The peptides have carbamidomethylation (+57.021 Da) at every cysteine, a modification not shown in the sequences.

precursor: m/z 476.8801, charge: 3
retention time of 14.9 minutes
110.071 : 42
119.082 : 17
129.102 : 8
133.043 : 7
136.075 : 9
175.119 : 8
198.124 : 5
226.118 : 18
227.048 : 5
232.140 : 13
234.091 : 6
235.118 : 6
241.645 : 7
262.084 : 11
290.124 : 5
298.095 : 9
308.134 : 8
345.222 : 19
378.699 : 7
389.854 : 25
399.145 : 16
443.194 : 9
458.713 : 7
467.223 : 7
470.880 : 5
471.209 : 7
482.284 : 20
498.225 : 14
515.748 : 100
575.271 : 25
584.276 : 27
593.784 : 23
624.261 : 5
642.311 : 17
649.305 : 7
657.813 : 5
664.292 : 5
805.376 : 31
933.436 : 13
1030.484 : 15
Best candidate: TCHPQYCHLGR
Probability: 99%
Mods: only the fixed ones
Molecular formula: C59H89N21O17S2
Precursor mass error: -0.1 ppm
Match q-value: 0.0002
Precursor neutral mass: 1427.618 Da
Interpreted peaks: 515.75 y(8)++, 110.07 imm H, 805.38 y(6)+, 584.28 y(9)++, 389.85 y(9)+++, 482.28 y(4)+, 345.22 y(3)+, 226.12 internal PQ, 642.31 y(5)+, 399.15 b(3)+, 1030.48 y(8)+, 232.14 y(2)+, 933.44 y(7)+, 262.08 b(2)+, 298.10 internal CH, 443.19 y(10)+++, 136.08 imm Y, 175.12 y(1)+, 241.65 y(4)++, 467.22 y(7)++, 471.21 precursor-NH3+++, 458.71 y(7)-NH3++, 133.04 imm C(cam), 235.12 internal HP, 234.09 a(2)+, 470.88 precursor-H2O+++, 664.29 y(10)++, 624.26 b(5)+, 198.12 internal PQ-CO

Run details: Conditions of this sample: run type: standard; material: synthetic tryptic peptide pool. Instrument = Orbitrap Fusion ETD; fragmentation = HCD. These are synthetic peptides, not a digest.